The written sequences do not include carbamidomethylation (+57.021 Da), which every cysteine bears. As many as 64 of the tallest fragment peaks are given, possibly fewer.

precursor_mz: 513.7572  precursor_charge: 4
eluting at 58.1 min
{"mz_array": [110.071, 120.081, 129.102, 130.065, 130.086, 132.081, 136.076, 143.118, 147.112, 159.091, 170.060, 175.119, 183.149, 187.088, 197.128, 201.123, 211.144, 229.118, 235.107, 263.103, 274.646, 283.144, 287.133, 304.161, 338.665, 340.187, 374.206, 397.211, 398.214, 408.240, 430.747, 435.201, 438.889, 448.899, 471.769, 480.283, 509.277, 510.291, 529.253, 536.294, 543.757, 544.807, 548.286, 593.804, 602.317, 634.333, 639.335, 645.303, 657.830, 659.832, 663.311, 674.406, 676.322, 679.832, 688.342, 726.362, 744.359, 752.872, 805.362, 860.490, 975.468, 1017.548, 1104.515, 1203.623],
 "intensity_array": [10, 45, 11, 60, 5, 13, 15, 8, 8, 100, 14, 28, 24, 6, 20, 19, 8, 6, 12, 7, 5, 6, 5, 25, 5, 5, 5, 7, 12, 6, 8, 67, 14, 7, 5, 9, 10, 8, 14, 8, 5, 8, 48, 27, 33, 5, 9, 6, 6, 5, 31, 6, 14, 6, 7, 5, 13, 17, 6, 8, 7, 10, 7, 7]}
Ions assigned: 175.12 y(1) +R; 304.16 y(2) +E; 435.20 y(3) +M; 548.29 y(4) +L; 274.65 y(4)^2+; 663.31 y(5) +D; 374.21 b(6)^2+; 860.49 b(7) +I; 430.75 b(7)^2+; 480.28 b(8)^2+ +V; 544.81 b(9)^2+ +E; 1203.62 b(10) +D; 602.32 b(10)^2+; 752.87 b(12)^2+ +WD; 287.13 y(2)-NH3; 645.30 y(5)-H2O; 536.29 b(4)-NH3; 471.77 b(8)-NH3^2+; 593.80 b(10)-NH3^2+; 744.36 b(12)-NH3^2+; 183.15 int PI-CO; 201.12 int VE-CO; 211.14 int PI; 229.12 int VE; 674.41 int PIRHGI; 110.07 immonium H; 159.09 immonium W
Peptide: WPIRHGIVEDWDLMER - very high, 99%
Modifications: none
Chemical formula: C93H138N26O25S
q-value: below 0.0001
Stretches of unproven order: W1-G6

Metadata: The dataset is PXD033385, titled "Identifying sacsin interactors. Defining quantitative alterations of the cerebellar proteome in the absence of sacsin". The study's record names Homo sapiens and Mus musculus. The sample: strain: C57BL/6; material: cerebellum; genotype: wild type; extract: whole tissue lysate (8 M urea); method: Orbitrap Exploris 480. The proteins had been digested by trypsin. Spectra were acquired by HCD fragmentation.